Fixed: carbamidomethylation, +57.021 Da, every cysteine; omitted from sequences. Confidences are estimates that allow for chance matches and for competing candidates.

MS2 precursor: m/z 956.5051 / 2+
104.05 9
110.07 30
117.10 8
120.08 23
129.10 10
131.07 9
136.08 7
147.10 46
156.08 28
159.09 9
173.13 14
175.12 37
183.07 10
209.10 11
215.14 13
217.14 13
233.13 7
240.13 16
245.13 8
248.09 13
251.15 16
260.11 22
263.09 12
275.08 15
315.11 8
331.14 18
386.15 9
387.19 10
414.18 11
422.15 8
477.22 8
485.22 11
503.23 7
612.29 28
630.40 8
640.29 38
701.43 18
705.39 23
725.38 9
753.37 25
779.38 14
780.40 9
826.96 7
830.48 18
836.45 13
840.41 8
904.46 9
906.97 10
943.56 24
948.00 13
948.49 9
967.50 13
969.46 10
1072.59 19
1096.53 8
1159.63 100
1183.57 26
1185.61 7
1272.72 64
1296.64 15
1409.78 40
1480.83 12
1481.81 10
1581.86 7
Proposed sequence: VCATAHLSEIEASAALLR
Estimated confidence: very strong
Modified residues: only the fixed ones
Molecular formula: C81H138N24O27S
Calculated monoisotopic mass: 1910.9884 Da
Precursor error: +3.8 ppm
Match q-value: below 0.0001
Protein match: Cilia- and flagella-associated protein 61 (CFAP61, A8IF44)
Residues: 94-111
Taxon: Chlamydomonas reinhardtii
Measured neutral mass: 1910.996 Da
Identified fragments: 110.07 Imm-H, 175.12 y1, 209.10 int AH, 251.15 int HL, 260.11 b2, 331.14 b3, 414.18 b4-H2O, 485.22 b5-H2O, 503.23 b5, 612.29 a6, 630.40 y6, 640.29 b6, 701.43 y7, 705.39 y13^2, 725.38 a7, 753.37 b7, 826.96 y16^2, 830.48 y8, 840.41 b8, 906.97 y17^2, 943.56 y9, 948.00 parent-NH3^2, 969.46 b9, 1072.59 y10, 1159.63 y11, 1272.72 y12, 1409.78 y13, 1480.83 y14, 1581.86 y15
Probably co-isolated: MLDQQLSEMGSTLTTTR, 2+, precursor 956.46. Ions: 245.13 b2, 836.45 y8, 1096.53 y10, 1183.57 y11, 1296.64 y12

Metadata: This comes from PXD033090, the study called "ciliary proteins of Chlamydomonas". Biological source: Chlamydomonas reinhardtii. Sample details: strain: 21gr (CC-1690, mt+); genotype: wild type; material: cilia. Proteins were cut into peptides with trypsin. Acquisition details: instrument Q Exactive HF, fragmentation HCD.